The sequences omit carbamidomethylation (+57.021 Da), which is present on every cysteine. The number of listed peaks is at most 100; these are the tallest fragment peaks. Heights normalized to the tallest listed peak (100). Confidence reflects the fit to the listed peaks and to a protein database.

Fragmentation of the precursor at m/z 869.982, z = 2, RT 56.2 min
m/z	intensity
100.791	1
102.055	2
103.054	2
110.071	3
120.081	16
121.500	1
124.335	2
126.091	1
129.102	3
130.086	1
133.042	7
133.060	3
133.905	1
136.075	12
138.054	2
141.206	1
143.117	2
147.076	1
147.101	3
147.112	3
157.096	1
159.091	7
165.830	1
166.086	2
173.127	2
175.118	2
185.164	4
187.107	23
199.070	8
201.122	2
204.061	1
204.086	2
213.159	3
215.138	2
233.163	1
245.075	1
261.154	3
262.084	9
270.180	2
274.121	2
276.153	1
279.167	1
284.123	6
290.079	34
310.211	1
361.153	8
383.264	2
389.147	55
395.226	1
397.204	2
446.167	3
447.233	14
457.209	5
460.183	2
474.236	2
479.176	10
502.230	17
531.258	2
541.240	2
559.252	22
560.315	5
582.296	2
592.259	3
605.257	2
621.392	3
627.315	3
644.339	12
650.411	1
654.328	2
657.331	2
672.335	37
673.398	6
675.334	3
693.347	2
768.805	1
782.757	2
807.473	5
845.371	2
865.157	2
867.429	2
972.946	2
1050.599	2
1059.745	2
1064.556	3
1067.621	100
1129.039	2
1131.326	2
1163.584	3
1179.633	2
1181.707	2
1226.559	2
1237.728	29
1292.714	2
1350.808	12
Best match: CEVIGIPTPVLIWNK [0.99]
PTMs: only the fixed ones
Molecular formula: C81H131N19O21S
Theoretical neutral mass: 1737.9488 Da
Cleavages seen: 10 of 14
Source protein: Insulin-like growth factor-binding protein 7 (IGFBP7, Q16270)
Protein positions: 181-195
Protein's organism: Homo sapiens
Marked peaks: 102.055 imm. E, 129.102 y1-H2O, 130.086 y1-NH3, 133.042 a1, 147.112 y1, 159.091 imm. W, 185.164 internal VI-CO, 213.159 internal VI, 261.154 y2, 262.084 a2, 270.180 internal VIG, 290.079 b2, 310.211 internal PVL, 361.153 a3, 383.264 internal VIGI, 389.147 b3, 395.226 internal PTPV, 447.233 y3, 474.236 a4, 502.230 b4, 531.258 a5, 541.240 b5-H2O, 559.252 b5, 560.315 y4, 621.392 internal PTPVLI, 644.339 a6, 654.328 b6-H2O, 672.335 b6, 673.398 y5, 1050.599 y9-NH3, 1067.621 y9, 1179.633 b11, 1237.728 y11, 1292.714 b12, 1350.808 y12

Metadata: Derived from Homo sapiens. The study characterizes chondroitin sulfate linkage and heavy-chain cross-linkage region glycopeptides of the inter-alpha-trypsin inhibitor complex (bikunin) from human plasma, urine and cerebrospinal fluid. Tryptic glycopeptides were enriched by strong anion exchange with stepwise NaCl elution, partially depolymerized with chondroitinase ABC, and analyzed by LC-MS/MS under varying HCD conditions, including sodium adduct analysis and beta elimination. Conditions of this sample: material: urine. Fragmentation was done with HCD.